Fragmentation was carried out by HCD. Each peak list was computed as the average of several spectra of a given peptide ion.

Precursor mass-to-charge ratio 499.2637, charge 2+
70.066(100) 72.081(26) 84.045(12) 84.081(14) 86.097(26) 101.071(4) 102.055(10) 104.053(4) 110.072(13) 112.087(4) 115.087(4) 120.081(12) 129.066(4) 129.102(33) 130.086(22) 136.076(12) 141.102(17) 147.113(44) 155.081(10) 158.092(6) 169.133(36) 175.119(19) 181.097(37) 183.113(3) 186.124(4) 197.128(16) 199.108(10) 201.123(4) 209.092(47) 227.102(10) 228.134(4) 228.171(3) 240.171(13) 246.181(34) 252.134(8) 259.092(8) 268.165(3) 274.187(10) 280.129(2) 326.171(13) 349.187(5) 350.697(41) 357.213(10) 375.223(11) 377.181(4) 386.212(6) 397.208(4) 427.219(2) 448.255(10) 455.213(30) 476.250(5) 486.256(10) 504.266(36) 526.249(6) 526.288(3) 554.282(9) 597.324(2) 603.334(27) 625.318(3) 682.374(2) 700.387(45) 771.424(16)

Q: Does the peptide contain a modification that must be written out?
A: No, there is none to report.

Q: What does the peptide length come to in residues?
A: Length: 9 residues.

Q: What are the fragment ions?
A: 147.113 y1 +K; 246.181 y2 +V; 375.223 y3 +E; 504.266 y4 +E; 603.334 y5 +V; 700.387 y6 +P; 350.697 y6++; 771.424 y7 +A; 386.212 y7++; 227.102 b2 +EP; 129.102 y1-H2O; 130.086 y1-NH3; 228.171 y2-H2O; 357.213 y3-H2O; 486.256 y4-H2O; 682.374 y6-H2O; 209.092 b2-H2O; 280.129 b3-H2O; 377.181 b4-H2O; 476.250 b5-H2O; 102.055 a1; 199.108 a2; 169.133 internal PV-CO; 197.128 internal PV; 259.092 internal EE; 268.165 internal APV; 326.171 internal PVE; 397.208 internal APVE; 455.213 internal PVEE; 554.282 internal PVEEV; 70.066 immonium P; 72.081 immonium V; 84.045 immonium E-H2O; 84.081 immonium K-NH3

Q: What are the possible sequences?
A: EPAPVEEVK
Match confidence: confident
Lower-ranked matches: -

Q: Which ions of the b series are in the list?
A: b2.

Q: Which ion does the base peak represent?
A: The annotation at m/z 70.066 is immonium P, which stands for the immonium ion of proline.

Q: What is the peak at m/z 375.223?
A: mz=375.223; ion=y3; description=the last 3 residues (EVK), charge 1+